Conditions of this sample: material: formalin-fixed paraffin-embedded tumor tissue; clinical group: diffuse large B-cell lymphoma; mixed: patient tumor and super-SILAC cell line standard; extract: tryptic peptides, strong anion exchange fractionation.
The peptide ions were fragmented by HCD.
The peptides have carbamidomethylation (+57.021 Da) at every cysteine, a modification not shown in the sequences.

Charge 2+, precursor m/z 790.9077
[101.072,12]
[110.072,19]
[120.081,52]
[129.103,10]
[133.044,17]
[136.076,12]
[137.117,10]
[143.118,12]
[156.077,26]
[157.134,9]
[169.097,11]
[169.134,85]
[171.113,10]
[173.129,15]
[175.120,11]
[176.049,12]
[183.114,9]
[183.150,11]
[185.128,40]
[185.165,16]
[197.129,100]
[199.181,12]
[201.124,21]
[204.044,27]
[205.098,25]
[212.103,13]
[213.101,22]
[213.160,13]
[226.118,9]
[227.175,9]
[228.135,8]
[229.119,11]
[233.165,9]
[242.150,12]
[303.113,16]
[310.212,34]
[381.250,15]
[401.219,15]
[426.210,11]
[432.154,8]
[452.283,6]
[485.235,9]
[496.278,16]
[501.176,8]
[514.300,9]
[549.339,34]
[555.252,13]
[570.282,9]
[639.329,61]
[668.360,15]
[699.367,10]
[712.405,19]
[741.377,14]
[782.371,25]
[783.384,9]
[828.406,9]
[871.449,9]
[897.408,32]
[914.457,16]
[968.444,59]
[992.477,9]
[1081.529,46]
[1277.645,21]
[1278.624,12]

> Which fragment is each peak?
y1 156.077, y2 213.101, y4 426.210, y5 555.252, y9 897.408, y10 968.444, y11 1081.529, y13 1277.645, y13++ 639.329, b2 205.098, b4 401.219, internal GGI 228.135, internal PVI 310.212, internal PVIA 381.250, internal PVIAD 496.278, H immonium 110.072, F immonium 120.081

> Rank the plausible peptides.
FGVPVIADGGIQ[Deamidated]NVGH (good)

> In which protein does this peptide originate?
Inosine-5'-monophosphate dehydrogenase 2 (IMPDH2, P12268), residues 357 to 372.

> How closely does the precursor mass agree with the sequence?
The deviation from the calculated m/z of 790.9070 is +0.9 ppm.